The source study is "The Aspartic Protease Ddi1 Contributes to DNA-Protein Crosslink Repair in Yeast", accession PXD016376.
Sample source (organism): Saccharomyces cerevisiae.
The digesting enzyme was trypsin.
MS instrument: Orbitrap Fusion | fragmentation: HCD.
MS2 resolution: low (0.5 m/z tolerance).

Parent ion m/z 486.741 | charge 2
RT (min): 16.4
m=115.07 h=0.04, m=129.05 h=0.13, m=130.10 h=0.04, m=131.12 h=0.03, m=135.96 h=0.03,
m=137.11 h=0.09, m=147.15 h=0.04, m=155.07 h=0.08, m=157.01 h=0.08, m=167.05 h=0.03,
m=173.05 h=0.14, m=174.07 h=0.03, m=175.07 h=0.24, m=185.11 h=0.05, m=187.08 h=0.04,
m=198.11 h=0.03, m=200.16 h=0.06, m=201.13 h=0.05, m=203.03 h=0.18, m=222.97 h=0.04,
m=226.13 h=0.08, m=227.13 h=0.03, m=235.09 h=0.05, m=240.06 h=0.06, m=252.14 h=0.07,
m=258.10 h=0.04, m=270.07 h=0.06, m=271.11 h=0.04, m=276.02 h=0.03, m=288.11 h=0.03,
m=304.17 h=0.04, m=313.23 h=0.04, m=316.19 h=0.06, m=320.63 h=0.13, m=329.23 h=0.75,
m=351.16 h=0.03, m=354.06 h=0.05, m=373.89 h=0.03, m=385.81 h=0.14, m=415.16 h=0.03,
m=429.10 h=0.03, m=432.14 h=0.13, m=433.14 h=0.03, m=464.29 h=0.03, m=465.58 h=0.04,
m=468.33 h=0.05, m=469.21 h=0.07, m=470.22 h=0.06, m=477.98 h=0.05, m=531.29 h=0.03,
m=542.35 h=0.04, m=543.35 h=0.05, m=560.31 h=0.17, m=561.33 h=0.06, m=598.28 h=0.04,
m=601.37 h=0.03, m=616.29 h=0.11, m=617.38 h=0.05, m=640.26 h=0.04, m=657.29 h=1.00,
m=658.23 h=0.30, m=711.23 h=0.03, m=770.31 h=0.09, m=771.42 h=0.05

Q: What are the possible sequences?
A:
#1 SDLPQQER	firm, 99%

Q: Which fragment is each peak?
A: 304.17 y2, 432.14 y3, 560.31 y4, 657.29 y5, 329.23 y5++, 770.31 y6, 385.81 y6++, 203.03 b2, 316.19 b3, 157.01 y1-H2O, 415.16 y3-NH3, 640.26 y5-NH3, 185.11 b2-H2O, 288.11 a3, 175.07 y1 or a2, 433.14 y3 iso1, 561.33 y4 iso1, 658.23 y5 iso1, 771.42 y6 iso1

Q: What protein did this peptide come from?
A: ATP-dependent RNA helicase eIF4A (TIF1, P10081), residues 292 to 299.

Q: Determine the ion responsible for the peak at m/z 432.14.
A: Identity of m/z 432.14: y3 - the last 3 residues (QER), charge 1+.

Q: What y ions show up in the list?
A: y2, y3, y4, y5 and y6.